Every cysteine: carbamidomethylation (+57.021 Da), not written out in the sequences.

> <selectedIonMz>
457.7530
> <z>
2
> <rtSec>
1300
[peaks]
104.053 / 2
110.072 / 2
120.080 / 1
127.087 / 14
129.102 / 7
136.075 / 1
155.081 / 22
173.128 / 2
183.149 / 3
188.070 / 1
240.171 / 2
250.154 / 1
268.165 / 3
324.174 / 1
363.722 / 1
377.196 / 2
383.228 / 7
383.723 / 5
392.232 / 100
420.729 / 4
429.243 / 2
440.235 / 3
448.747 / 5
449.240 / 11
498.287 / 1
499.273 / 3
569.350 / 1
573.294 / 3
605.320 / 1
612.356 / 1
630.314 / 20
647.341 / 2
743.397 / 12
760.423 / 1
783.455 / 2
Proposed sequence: GPLGGRARM
Reliability: 0.99
Not ruled out: none close
Calculated monoisotopic mass: 913.4916 Da; Error: -0.2 ppm; Share of listed intensity explained: 46%; Cleavages seen: 5 of 8; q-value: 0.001; Organism: Homo sapiens; Measured neutral mass: 913.491 Da; Cleavage: one end was not made by the enzyme
Labelled peaks: y3 (377.20), y6 (647.34), y6++ (324.17), y7 (760.42), y8++ (429.24), b2 (155.08), b3 (268.17), b8++ (383.23), y5-NH3 (573.29), y6-NH3 (630.31), y7-NH3 (743.40), y8-NH3++ (420.73), b3-H2O (250.15), a2 (127.09), a3 (240.17), precursor-H2O++ (448.75), precursor-NH3++ (449.24), imm M (104.05)

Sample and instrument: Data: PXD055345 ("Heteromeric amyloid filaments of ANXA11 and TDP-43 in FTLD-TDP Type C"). The sample under study is from Homo sapiens. The sample: material: prefrontal cortex, sarkosyl-insoluble filament extract; clinical group: FTLD-TDP type C; extract: sarkosyl-insoluble, chymotrypsin digest; fraction: 4. Cleavage enzyme: chymotrypsin. Acquisition: HCD on Q Exactive Plus.